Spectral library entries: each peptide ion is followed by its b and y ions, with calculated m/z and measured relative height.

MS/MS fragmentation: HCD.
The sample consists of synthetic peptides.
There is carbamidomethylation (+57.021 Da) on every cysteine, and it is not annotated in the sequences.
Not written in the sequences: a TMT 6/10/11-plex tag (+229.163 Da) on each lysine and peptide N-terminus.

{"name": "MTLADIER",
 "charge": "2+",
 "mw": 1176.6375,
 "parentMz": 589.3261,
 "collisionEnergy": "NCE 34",
 "peak_mz": [175.1190, 304.1616, 361.2107, 417.2456, 462.2584, 532.2725, 575.3424, 603.3097, 646.3796, 716.3937, 761.4065, 817.4414, 874.4905, 1003.5331],
 "ab": [47, 3, 14, 71, 10, 3, 14, 5, 12, 6, 100, 17, 16, 21],
 "annotation": ["y1+", "y2+", "b1+", "y3+", "b2+", "y4+", "b3+", "y5+", "b4+", "y6+", "b5+", "y7+", "b6+", "b7+"]}

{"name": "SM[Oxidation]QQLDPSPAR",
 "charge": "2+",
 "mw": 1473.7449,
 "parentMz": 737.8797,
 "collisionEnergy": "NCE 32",
 "peak_mz": [175.1190, 317.2022, 343.2088, 527.2936, 720.3548, 833.4388, 883.4632, 948.4658, 1132.5505],
 "ab": [3, 2, 1, 100, 1, 2, 3, 45, 1],
 "annotation": ["y1+", "b1+", "y3+", "y5+", "b4+", "b5+", "y8+", "b6+", "b8+"]}

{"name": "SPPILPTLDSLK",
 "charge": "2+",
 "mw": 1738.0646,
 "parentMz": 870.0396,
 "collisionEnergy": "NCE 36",
 "peak_mz": [317.2022, 376.2757, 414.2550, 489.3598, 501.8053, 511.3078, 558.3473, 576.3918, 624.3918, 663.4157, 691.4188, 711.9421, 737.4759, 804.5028, 905.5505, 935.5764, 1002.6033, 1048.6604, 1115.6874, 1163.6874, 1228.7714, 1250.7194, 1325.8242, 1363.8035, 1422.8770],
 "ab": [58, 24, 2, 7, 6, 2, 4, 47, 28, 4, 11, 100, 31, 7, 5, 2, 86, 2, 19, 7, 5, 2, 14, 2, 31],
 "annotation": ["b1+", "y1+", "b2+", "y2+", "y7++", "b3+", "y8++", "y3+", "b4+", "y10++", "y4+", "y11++", "b5+", "y5+", "y6+", "b7+", "y7+", "b8+", "y8+", "b9+", "y9+", "b10+", "y10+", "b11+", "y11+"]}

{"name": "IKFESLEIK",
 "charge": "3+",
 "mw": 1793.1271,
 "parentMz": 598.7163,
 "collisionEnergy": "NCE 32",
 "peak_mz": [343.2543, 350.7597, 376.2757, 424.2939, 488.8152, 489.3598, 532.3312, 588.8733, 618.4024, 653.3946, 700.5121, 709.9366, 726.4473, 731.4865, 818.5185, 947.5611, 976.6232, 1063.6552, 1094.6295, 1176.7393, 1305.7819, 1418.8660],
 "ab": [11, 11, 30, 11, 63, 20, 32, 31, 30, 68, 1, 20, 31, 13, 100, 8, 3, 2, 7, 2, 5, 1],
 "annotation": ["b1+", "b2++", "y1+", "b3++", "b4++", "y2+", "b5++", "b6++", "y3+", "b7++", "b2+", "b8++", "y8++", "y4+", "y5+", "y6+", "b4+", "b5+", "y7+", "b6+", "b7+", "b8+"]}

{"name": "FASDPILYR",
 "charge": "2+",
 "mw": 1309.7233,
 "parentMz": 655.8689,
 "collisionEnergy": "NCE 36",
 "peak_mz": [175.1190, 338.1823, 377.2386, 448.2757, 451.2664, 535.3077, 650.3347, 661.4032, 747.3875, 860.4716, 863.4622, 934.4993, 973.5556, 1136.6189],
 "ab": [21, 4, 13, 8, 3, 6, 71, 100, 5, 8, 1, 3, 3, 2],
 "annotation": ["y1+", "y2+", "b1+", "b2+", "y3+", "b3+", "b4+", "y5+", "b5+", "b6+", "y7+", "y8+", "b7+", "b8+"]}

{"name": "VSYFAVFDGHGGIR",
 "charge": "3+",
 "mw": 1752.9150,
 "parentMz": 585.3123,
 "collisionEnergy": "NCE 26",
 "peak_mz": [175.1190, 270.1561, 288.2030, 298.6668, 329.2386, 345.2245, 356.1803, 402.2459, 416.2707, 429.7145, 479.2487, 514.7672, 539.3049, 588.3015, 596.3263, 676.8455, 705.3562, 711.3533, 713.3491, 726.4024, 733.8669, 790.4089, 797.4395, 858.4217, 896.5079, 957.4901, 1028.5272, 1043.5763, 1158.6033, 1215.6248],
 "ab": [6, 11, 1, 19, 2, 3, 11, 22, 2, 49, 19, 8, 12, 1, 35, 9, 4, 53, 3, 39, 4, 5, 100, 72, 46, 14, 6, 4, 7, 7],
 "annotation": ["y1+", "y5++", "y2+", "y6++", "b1+", "y3+", "y7++", "y4+", "b2+", "y8++", "y9++", "y10++", "y5+", "y11++", "y6+", "b10++", "b11++", "y7+", "y13++", "b4+", "b12++", "b13++", "b5+", "y8+", "b6+", "y9+", "y10+", "b7+", "b8+", "b9+"]}

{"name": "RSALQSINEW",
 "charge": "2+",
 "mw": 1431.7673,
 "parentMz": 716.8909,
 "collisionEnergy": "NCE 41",
 "peak_mz": [205.0972, 334.1397, 386.2713, 393.2452, 436.7612, 473.3033, 493.3032, 544.3405, 550.3247, 614.8460, 657.4245, 785.4831, 872.5151, 985.5992, 1099.6421],
 "ab": [25, 2, 19, 100, 97, 8, 23, 22, 51, 6, 43, 43, 65, 10, 17],
 "annotation": ["y1+", "y2+", "b1+", "b5++", "b6++", "b2+", "b7++", "b3+", "b8++", "b9++", "b4+", "b5+", "b6+", "b7+", "b8+"]}

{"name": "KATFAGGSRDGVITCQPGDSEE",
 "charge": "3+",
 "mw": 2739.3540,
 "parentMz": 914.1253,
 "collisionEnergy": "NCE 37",
 "peak_mz": [148.0604, 277.1030, 329.7362, 364.1351, 380.2601, 453.7943, 489.3128, 517.8236, 546.3343, 587.4281, 633.2362, 658.4652, 667.9009, 725.4144, 753.9251, 759.5129, 803.4593, 860.0013, 906.5813, 910.5251, 990.5405, 1054.5698, 1131.6069, 1189.1204],
 "ab": [8, 5, 3, 4, 9, 9, 7, 3, 3, 17, 100, 5, 8, 37, 13, 5, 40, 32, 4, 23, 29, 58, 4, 15],
 "annotation": ["y1+", "y2+", "b2++", "y3+", "b3++", "b4++", "b5++", "b6++", "b7++", "b1+", "y6+", "b2+", "b9++", "b10++", "b11++", "b3+", "b12++", "b13++", "b4+", "b14++", "b15++", "b16++", "b18++", "b19++"]}

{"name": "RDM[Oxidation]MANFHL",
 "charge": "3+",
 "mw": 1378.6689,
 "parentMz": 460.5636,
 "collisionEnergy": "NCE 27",
 "peak_mz": [132.1019, 251.1528, 269.1608, 324.6705, 416.2292, 425.7093, 482.7307, 530.2722, 556.2650, 601.3093, 624.7944, 964.4542],
 "ab": [3, 6, 11, 1, 1, 1, 38, 1, 100, 2, 8, 3],
 "annotation": ["y1+", "b2++", "y2+", "b3++", "y3+", "b5++", "b6++", "y4+", "b7++", "y5+", "b8++", "b6+"]}